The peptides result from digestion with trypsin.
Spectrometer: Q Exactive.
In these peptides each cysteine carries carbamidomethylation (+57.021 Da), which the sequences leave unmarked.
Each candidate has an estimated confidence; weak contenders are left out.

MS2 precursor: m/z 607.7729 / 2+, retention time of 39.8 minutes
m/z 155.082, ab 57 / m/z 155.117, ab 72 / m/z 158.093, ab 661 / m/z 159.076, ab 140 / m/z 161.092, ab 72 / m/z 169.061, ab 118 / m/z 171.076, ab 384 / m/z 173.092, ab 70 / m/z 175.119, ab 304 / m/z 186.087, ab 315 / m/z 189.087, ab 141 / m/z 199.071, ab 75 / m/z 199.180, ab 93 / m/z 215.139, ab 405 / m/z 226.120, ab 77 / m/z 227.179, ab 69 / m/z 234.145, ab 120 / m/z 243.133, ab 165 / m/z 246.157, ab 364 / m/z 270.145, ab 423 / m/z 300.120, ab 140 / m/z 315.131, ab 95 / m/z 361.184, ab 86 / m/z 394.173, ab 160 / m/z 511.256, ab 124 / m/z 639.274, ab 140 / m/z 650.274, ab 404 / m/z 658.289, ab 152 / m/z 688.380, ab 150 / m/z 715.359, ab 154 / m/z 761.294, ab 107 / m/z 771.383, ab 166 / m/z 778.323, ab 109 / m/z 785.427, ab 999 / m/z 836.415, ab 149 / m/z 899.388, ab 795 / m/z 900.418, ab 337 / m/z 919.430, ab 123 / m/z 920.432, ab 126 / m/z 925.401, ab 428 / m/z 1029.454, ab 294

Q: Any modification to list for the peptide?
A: Yes, the peptide is modified: oxidation on M6.

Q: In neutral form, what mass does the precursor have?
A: 1213.531 Da, found by subtracting 1.00728 from the m/z and multiplying the difference by 2.

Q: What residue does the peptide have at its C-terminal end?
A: Residue: lysine (K).

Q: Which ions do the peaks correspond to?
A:
234.145	y2 +SK
511.256	y4 +NY
658.289	y5 +M[Oxidation]
771.383	y6 +L
900.418	y7 +E
1029.454	y8 +E
186.087	b2 +NA
315.131	b3 +E
836.415	y7-CH4SO
169.061	b2-NH3
158.093	a2

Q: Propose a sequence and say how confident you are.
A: NAEELM[Oxidation]NYSK
Chance of being right: 99%

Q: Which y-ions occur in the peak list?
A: y2, y4, y5, y6, y7 and y8.

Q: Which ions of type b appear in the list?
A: b2 and b3.

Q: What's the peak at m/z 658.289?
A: Peak m/z 658.289 -> y5: the last 5 residues (MNYSK), charge 1+.

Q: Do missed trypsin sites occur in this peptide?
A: Missed cleavages: none.